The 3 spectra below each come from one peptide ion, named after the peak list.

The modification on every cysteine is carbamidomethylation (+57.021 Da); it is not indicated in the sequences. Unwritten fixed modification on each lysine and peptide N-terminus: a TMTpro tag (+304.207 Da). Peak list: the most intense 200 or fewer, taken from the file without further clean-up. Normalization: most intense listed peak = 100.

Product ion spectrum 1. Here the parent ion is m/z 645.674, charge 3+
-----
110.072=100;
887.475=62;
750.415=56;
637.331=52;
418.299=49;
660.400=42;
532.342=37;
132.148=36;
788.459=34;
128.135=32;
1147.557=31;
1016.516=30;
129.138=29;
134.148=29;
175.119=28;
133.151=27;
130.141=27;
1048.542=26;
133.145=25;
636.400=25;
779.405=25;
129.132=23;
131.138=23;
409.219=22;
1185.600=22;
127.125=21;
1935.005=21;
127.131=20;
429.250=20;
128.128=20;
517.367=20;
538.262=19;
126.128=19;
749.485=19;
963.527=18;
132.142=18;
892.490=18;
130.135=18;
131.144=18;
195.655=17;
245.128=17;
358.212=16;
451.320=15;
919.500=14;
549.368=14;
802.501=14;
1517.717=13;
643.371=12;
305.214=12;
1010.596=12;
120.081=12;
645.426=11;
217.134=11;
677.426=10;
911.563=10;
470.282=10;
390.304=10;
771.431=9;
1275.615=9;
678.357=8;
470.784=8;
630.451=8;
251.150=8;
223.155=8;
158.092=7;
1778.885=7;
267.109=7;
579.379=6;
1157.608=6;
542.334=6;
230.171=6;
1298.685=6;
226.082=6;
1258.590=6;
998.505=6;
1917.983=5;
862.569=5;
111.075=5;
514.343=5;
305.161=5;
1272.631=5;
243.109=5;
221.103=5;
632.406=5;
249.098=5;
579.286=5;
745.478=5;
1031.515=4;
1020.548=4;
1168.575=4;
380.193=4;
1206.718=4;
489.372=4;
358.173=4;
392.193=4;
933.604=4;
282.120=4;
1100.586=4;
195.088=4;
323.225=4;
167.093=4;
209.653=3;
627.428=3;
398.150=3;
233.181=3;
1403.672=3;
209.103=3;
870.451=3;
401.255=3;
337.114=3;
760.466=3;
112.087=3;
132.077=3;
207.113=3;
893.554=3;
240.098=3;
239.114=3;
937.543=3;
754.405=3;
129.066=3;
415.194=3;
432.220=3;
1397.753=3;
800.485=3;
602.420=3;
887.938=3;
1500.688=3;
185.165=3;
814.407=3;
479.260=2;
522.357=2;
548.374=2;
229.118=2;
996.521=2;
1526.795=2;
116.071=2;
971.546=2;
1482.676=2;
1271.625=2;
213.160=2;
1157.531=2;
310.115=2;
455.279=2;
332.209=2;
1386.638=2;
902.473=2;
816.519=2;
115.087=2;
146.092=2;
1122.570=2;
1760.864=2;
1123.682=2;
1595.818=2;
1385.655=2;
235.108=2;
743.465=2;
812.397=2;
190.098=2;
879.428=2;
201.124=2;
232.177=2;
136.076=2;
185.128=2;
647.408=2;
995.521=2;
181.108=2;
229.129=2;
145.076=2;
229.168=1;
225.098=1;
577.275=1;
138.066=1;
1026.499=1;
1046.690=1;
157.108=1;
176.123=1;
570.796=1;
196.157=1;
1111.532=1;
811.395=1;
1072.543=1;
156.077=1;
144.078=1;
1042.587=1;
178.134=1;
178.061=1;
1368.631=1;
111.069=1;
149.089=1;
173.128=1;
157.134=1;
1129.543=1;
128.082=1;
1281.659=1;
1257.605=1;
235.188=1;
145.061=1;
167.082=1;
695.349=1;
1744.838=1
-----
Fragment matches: 175.119 is y1 +R | 409.219 is y3 +SF | 538.262 is y4 +E | 637.331 is y5 +V | 750.415 is y6 +L | 887.475 is y7 +H | 1016.516 is y8 +E | 1147.557 is y9 +M | 1275.615 is y10 +Q | 1403.672 is y11 +Q | 1517.717 is y12 +N | 418.299 is b1 +I | 532.342 is b2 +N | 660.400 is b3 +Q | 788.459 is b4 +Q | 919.500 is b5 +M | 1048.542 is b6 +E | 1185.600 is b7 +H | 1298.685 is b8 +L | 1397.753 is b9 +V | 1526.795 is b10 +E | 157.108 is y1-H2O | 158.092 is y1-NH3 | 305.161 is y2-NH3 | 392.193 is y3-NH3 | 870.451 is y7-NH3 | 998.505 is y8-H2O | 1129.543 is y9-H2O | 1257.605 is y10-H2O | 1258.590 is y10-NH3 | 1385.655 is y11-H2O | 1386.638 is y11-NH3 | 1500.688 is y12-NH3 | 643.371 is b3-NH3 | 771.431 is b4-NH3 | 902.473 is b5-NH3 | 1031.515 is b6-NH3 | 1168.575 is b7-NH3 | 1281.659 is b8-NH3 | 1595.818 is b11-H2O | 390.304 is a1 | 632.406 is a3 | 760.466 is a4 | 1020.548 is a6 | 1157.608 is a7 | 1935.005 is p | 185.165 is internal-LV-CO | 201.124 is internal-VE-CO | 207.113 is internal-SF-CO | 213.160 is internal-LV | 223.155 is internal-HL-CO | 229.118 is internal-VE | 235.108 is internal-SF | 239.114 is internal-EH-CO | 243.109 is internal-NQ | 249.098 is internal-EH-H2O | 251.150 is internal-HL | 267.109 is internal-EH | 380.193 is internal-EHL | 398.150 is internal-MEH | 479.260 is internal-EHLV | 110.072 is immonium H | 112.087 is immonium R-NH3 | 120.081 is immonium F | 305.214 is whole tag | 126.128 is reporter ion | 127.125 is reporter ion | 127.131 is reporter ion | 128.128 is reporter ion | 128.135 is reporter ion | 129.132 is reporter ion | 129.138 is reporter ion | 130.135 is reporter ion | 130.141 is reporter ion | 131.138 is reporter ion | 131.144 is reporter ion | 132.142 is reporter ion | 132.148 is reporter ion | 133.145 is reporter ion | 133.151 is reporter ion | 134.148 is reporter ion | 111.075 is immonium H 13C | 176.123 is y1 13C
Best candidate: INQQMEHLVESFR, probability 99%
Calculated mass: 1934.0005 Da; Measured neutral mass: 1934.000 Da; Order not fixed by the main ion series: S11-F12

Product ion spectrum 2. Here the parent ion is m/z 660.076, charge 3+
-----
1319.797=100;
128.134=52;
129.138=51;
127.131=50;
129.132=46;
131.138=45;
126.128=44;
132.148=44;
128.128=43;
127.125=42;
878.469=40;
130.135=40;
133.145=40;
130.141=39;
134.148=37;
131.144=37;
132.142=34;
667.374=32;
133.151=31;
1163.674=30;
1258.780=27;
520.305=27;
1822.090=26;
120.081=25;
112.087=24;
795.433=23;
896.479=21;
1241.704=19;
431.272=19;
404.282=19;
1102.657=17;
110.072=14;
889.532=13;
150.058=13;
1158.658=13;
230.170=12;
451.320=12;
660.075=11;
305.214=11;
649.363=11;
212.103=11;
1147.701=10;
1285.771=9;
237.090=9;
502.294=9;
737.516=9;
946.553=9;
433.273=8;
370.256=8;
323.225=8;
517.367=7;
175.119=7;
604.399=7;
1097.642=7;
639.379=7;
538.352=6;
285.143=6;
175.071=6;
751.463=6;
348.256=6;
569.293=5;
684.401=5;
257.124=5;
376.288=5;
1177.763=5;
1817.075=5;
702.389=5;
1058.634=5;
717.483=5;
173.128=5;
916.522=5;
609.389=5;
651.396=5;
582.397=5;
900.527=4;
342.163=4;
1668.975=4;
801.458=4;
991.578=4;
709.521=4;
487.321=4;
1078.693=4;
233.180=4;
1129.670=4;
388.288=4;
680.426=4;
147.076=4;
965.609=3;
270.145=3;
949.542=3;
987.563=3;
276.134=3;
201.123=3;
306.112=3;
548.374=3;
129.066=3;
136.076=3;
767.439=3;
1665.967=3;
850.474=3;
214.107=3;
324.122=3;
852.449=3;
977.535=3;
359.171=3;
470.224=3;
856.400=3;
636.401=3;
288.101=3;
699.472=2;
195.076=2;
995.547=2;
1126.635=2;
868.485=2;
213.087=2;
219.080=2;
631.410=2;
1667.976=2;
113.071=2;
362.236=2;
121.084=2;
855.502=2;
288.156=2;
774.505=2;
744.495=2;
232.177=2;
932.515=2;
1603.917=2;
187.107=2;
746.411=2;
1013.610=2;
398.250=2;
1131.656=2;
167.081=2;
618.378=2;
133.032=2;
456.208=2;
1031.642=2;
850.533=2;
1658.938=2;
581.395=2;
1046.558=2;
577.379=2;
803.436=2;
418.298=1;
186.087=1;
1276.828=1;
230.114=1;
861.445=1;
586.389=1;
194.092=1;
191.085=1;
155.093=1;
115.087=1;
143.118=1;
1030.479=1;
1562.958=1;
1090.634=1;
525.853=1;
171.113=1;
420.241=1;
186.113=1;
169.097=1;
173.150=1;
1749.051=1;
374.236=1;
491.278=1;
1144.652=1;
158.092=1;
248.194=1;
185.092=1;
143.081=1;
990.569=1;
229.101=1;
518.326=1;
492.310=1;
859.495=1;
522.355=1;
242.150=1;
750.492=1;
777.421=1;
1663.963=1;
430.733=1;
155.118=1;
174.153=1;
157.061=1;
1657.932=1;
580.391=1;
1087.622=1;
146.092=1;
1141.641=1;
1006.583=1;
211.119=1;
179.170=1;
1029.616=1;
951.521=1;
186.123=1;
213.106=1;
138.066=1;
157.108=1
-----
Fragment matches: 175.119 is y1 +R | 702.389 is y7 | 801.458 is y8 +V | 900.527 is y9 +V | 1013.610 is y10 +I | 1144.652 is y11 +M | 1241.704 is y12 +P | 737.516 is b1 +K | 965.609 is b3 +PM | 1078.693 is b4 +I | 1177.763 is b5 +V | 1276.828 is b6 +V | 1562.958 is b10 | 157.108 is y1-H2O | 158.092 is y1-NH3 | 398.250 is y3-H2O | 1126.635 is y11-H2O | 709.521 is a1 | 660.075 is p+++ | 112.087 is immonium R-NH3 | 305.214 is whole tag | 126.128 is reporter ion | 127.125 is reporter ion | 127.131 is reporter ion | 128.128 is reporter ion | 128.134 is reporter ion | 129.132 is reporter ion | 129.138 is reporter ion | 130.135 is reporter ion | 130.141 is reporter ion | 131.138 is reporter ion | 131.144 is reporter ion | 132.142 is reporter ion | 132.148 is reporter ion | 133.145 is reporter ion | 133.151 is reporter ion | 134.148 is reporter ion
Best candidate: KPMIVVGSAALQR, probability 90%
Calculated mass: 1977.2054 Da; Measured neutral mass: 1977.206 Da; Order not fixed by the main ion series: G7-A10, L11-Q12

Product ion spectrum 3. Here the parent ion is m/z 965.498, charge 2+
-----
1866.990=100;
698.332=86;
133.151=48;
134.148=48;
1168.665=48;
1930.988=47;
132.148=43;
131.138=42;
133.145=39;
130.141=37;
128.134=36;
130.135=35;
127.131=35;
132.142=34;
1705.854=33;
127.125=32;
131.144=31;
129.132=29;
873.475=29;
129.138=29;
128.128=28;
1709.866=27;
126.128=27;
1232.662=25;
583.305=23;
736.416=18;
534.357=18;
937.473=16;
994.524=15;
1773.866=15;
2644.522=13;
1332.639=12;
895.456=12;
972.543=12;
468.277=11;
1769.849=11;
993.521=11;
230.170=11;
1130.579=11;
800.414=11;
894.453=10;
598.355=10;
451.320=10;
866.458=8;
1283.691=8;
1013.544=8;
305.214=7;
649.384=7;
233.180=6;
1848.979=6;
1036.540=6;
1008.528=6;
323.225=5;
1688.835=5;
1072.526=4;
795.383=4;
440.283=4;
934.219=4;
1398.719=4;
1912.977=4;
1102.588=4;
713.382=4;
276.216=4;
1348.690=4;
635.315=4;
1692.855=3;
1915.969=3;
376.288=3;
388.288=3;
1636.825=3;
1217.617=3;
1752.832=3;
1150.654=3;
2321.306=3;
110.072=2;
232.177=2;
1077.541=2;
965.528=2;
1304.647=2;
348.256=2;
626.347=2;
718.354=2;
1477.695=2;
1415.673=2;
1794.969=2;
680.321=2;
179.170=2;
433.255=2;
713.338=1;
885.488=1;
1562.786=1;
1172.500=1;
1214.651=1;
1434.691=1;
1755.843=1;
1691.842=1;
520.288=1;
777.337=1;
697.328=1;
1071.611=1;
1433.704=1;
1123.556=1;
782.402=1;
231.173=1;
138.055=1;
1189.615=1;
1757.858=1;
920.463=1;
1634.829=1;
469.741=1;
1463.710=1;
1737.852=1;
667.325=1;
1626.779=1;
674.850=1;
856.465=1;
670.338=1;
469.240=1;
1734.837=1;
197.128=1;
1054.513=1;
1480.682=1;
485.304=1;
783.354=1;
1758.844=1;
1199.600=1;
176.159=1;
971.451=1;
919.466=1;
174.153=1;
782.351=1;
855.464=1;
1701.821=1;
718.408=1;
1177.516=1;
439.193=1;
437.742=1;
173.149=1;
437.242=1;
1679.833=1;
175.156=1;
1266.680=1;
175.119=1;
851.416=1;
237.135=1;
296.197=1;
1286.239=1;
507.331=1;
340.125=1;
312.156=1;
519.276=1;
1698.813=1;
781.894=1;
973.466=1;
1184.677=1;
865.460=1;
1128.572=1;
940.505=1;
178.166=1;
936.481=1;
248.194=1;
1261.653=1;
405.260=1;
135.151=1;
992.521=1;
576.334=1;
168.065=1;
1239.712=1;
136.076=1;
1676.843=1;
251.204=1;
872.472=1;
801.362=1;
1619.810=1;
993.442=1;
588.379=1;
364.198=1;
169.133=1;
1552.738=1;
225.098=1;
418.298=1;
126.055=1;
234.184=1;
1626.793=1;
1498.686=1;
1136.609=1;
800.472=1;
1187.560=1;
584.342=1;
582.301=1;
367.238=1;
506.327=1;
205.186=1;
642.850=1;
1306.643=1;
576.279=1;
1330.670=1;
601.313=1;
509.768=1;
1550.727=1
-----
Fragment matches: 451.320 is y1 +K | 598.355 is y2 +M(+15.99) | 713.382 is y3 +D | 800.414 is y4 +S | 937.473 is y5 +H | 469.240 is y5++ | 1036.540 is y6 +V | 1232.662 is y8 +PV | 468.277 is b1 +Y | 583.305 is b2 +D | 698.332 is b3 +D | 795.383 is b4 +P | 894.453 is b5 +V | 993.521 is b6 +V | 1130.579 is b7 +H | 1217.617 is b8 +S | 1332.639 is b9 +D | 534.357 is y2-CH4SO | 649.384 is y3-CH4SO | 736.416 is y4-CH4SO | 782.402 is y4-H2O | 873.475 is y5-CH4SO | 919.466 is y5-H2O | 437.242 is y5-CH4SO++ | 972.543 is y6-CH4SO | 509.768 is y6-H2O++ | 1071.611 is y7-CH4SO | 1168.665 is y8-CH4SO | 1214.651 is y8-H2O | 1283.691 is y9-CH4SO | 1330.670 is y9-NH3 | 1398.719 is y10-CH4SO | 680.321 is b3-H2O | 1199.600 is b8-H2O | 1415.673 is b10-CH4SO | 440.283 is a1 | 670.338 is a3 | 866.458 is a5 | 965.528 is a6 | 1102.588 is a7 | 1189.615 is a8 | 1304.647 is a9 | 296.197 is internal-PVV | 312.156 is internal-DPV | 340.125 is internal-HSD | 433.255 is internal-PVVH | 439.193 is internal-VHSD | 520.288 is internal-PVVHS | 635.315 is internal-PVVHSD | 110.072 is immonium H | 136.076 is immonium Y | 305.214 is whole tag | 126.128 is reporter ion | 127.125 is reporter ion | 127.131 is reporter ion | 128.128 is reporter ion | 128.134 is reporter ion | 129.132 is reporter ion | 129.138 is reporter ion | 130.135 is reporter ion | 130.141 is reporter ion | 131.138 is reporter ion | 131.144 is reporter ion | 132.142 is reporter ion | 132.148 is reporter ion | 133.145 is reporter ion | 133.151 is reporter ion | 134.148 is reporter ion | 135.151 is reporter ion | 437.742 is y5-CH4SO++ 13C | 469.741 is y5++ 13C
Best candidate: YDDPVVHSDM(+15.99)K, probability 99%
Calculated mass: 1928.9799 Da; Measured neutral mass: 1928.981 Da; Order not fixed by the main ion series: none

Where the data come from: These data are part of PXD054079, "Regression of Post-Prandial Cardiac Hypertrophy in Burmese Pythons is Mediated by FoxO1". Source organism: Python bivittatus. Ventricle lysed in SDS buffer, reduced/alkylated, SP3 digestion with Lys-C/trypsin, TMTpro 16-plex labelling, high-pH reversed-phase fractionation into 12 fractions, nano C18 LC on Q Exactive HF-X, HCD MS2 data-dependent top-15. Enzyme: trypsin. These spectra were measured on Q Exactive HF-X. Peaks come from MaxQuant's processed lists, in which most multiply charged fragments are given as 1+.